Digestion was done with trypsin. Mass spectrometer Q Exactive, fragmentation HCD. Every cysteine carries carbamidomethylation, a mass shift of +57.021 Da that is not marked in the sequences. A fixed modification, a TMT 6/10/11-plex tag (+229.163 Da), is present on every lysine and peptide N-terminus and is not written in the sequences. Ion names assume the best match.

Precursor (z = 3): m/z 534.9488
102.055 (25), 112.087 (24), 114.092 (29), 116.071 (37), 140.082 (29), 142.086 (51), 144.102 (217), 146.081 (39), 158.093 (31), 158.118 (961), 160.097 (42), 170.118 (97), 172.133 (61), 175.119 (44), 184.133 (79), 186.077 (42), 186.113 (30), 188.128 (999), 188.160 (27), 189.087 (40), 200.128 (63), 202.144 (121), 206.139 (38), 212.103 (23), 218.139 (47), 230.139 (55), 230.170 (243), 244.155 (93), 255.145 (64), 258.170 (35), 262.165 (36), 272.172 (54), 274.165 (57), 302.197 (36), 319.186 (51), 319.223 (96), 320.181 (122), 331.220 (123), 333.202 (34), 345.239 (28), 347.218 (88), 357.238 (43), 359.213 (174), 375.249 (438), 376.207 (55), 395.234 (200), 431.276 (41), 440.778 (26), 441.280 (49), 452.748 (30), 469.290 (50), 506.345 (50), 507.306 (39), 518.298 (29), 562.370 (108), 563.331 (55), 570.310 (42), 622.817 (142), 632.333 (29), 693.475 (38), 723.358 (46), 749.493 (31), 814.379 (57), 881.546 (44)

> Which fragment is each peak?
m/z 175.119: y1 +R
m/z 272.172: y2 +P
m/z 395.234: y4^2 +CK
m/z 452.748: y5^2 +D
m/z 622.817: y8^2 +PNE
m/z 359.213: b1 +E
m/z 570.310: b3 +PN
m/z 814.379: b5 +ED
m/z 158.093: y1-NH3
m/z 255.145: y2-NH3
m/z 331.220: a1
m/z 102.055: E immonium
m/z 112.087: R-NH3 immonium
m/z 230.170: whole tag

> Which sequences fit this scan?
EPNEDCKPR - confident, 99%

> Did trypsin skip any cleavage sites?
There are none.